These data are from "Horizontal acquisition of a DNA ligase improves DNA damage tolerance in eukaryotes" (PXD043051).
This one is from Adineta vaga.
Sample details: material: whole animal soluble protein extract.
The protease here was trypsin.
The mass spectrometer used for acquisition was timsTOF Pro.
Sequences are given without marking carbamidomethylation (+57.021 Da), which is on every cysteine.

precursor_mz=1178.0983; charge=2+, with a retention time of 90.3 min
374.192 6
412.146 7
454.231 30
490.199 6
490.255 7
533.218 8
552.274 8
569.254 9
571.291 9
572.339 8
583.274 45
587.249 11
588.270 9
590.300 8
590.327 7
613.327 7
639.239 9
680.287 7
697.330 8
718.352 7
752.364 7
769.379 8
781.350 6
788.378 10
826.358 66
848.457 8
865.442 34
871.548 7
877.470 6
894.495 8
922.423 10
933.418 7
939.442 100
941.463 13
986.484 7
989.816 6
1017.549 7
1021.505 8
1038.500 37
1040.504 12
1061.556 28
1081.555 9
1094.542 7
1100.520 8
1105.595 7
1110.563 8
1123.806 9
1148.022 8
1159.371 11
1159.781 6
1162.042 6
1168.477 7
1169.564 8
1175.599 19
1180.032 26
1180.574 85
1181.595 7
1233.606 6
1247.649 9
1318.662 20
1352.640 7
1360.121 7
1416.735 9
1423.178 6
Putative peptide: (-17.03)-QQTLEDQIVAANPVLEAYGNAK
Assignment confidence: 90%
Monoisotopic mass: 2354.1754 Da | Precursor error: +2.8 ppm | Cleavages seen: 10 of 21
Peak assignments:
374.192 6 n/a
412.146 7 n/a
454.231 30 b4
490.199 6 n/a
490.255 7 n/a
533.218 8 n/a
552.274 8 y5
569.254 9 n/a
571.291 9 n/a
572.339 8 n/a
583.274 45 b5
587.249 11 n/a
588.270 9 n/a
590.300 8 n/a
590.327 7 n/a
613.327 7 n/a
639.239 9 n/a
680.287 7 b6-18
697.330 8 n/a
718.352 7 n/a
752.364 7 y7
769.379 8 n/a
781.350 6 n/a
788.378 10 n/a
826.358 66 b7
848.457 8 n/a
865.442 34 y8
871.548 7 n/a
877.470 6 n/a
894.495 8 n/a
922.423 10 b8-17
933.418 7 n/a
939.442 100 b8
941.463 13 n/a
986.484 7 n/a
989.816 6 n/a
1017.549 7 n/a
1021.505 8 n/a
1038.500 37 b9
1040.504 12 n/a
1061.556 28 y10
1081.555 9 n/a
1094.542 7 n/a
1100.520 8 n/a
1105.595 7 n/a
1110.563 8 n/a
1123.806 9 n/a
1148.022 8 n/a
1159.371 11 n/a
1159.781 6 n/a
1162.042 6 n/a
1168.477 7 n/a
1169.564 8 prec-17(2+)
1175.599 19 y11
1180.032 26 n/a
1180.574 85 b11
1181.595 7 n/a
1233.606 6 n/a
1247.649 9 n/a
1318.662 20 n/a
1352.640 7 n/a
1360.121 7 n/a
1416.735 9 y14
1423.178 6 n/a